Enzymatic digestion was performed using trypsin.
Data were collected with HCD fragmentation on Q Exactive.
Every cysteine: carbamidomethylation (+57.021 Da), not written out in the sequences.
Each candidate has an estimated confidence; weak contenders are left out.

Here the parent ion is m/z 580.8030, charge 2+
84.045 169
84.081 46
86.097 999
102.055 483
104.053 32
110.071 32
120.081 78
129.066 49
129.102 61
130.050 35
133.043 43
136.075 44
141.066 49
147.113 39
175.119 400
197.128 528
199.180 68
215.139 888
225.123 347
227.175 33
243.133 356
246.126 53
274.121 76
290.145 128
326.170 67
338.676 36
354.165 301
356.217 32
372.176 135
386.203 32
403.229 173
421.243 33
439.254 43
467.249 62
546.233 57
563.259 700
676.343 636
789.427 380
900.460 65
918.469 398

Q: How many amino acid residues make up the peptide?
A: The peptide is 9 residues long.

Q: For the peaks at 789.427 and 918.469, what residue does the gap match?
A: Gap: 129.042 | Match: glutamate (E) | Residue mass: 129.043

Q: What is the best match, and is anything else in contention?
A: ELELLCLDR
P(correct): 99%

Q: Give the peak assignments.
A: 175.119: y1, 290.145: y2, 403.229: y3, 563.259: y4, 676.343: y5, 338.676: y5^2, 789.427: y6, 918.469: y7, 243.133: b2, 372.176: b3, 386.203: y3-NH3, 546.233: y4-NH3, 900.460: y7-H2O, 225.123: b2-H2O, 354.165: b3-H2O, 467.249: b4-H2O, 102.055: a1, 215.139: a2, 199.180: internal LL-CO, 227.175: internal LL, 246.126: internal LC-CO, 274.121: internal LC, 356.217: internal LEL, 84.045: immonium E-H2O, 86.097: immonium L/I, 133.043: immonium C(cam)